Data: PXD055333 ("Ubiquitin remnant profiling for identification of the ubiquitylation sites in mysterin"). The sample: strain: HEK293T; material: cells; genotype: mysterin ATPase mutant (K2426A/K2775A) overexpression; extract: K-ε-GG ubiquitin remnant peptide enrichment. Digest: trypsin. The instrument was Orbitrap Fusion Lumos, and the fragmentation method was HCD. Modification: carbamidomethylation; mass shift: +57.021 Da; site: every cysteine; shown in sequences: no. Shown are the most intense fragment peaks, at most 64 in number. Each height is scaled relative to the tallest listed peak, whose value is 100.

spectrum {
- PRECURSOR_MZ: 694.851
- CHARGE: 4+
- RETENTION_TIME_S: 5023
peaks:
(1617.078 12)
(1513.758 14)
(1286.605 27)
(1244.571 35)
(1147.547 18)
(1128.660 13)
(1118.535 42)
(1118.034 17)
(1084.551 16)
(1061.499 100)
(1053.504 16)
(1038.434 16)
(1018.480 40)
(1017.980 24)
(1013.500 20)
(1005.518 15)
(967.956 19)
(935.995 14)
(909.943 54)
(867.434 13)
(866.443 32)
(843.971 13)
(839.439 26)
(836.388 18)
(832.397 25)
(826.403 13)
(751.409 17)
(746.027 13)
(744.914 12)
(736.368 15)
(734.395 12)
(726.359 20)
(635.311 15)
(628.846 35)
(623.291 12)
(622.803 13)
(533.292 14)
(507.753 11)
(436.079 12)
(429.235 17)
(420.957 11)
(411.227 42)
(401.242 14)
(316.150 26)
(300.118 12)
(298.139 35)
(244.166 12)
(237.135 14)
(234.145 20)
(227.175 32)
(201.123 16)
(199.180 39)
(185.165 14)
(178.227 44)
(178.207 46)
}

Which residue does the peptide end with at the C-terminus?
Lysine (K)

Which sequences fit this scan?
- ESVLIISTDPAHNISDAFDQK[GG]FSK (0.95)

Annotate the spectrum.
234.145 = y2, 751.409 = y5, 866.443 = y6, 1013.500 = y7, 1084.551 = y8, 1286.605 = y10, 909.943 = y15++, 1017.980 = y17++, 1061.499 = y18++, 1118.034 = y19++, 316.150 = b3, 429.235 = b4, 734.395 = y5-NH3, 298.139 = b3-H2O, 411.227 = b4-H2O, 401.242 = a4, 1018.480 = y17++ isotope, 1118.535 = y19++ isotope

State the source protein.
ATPase GET3 (GET3, O43681), residues 66 to 89.

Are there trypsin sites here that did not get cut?
None.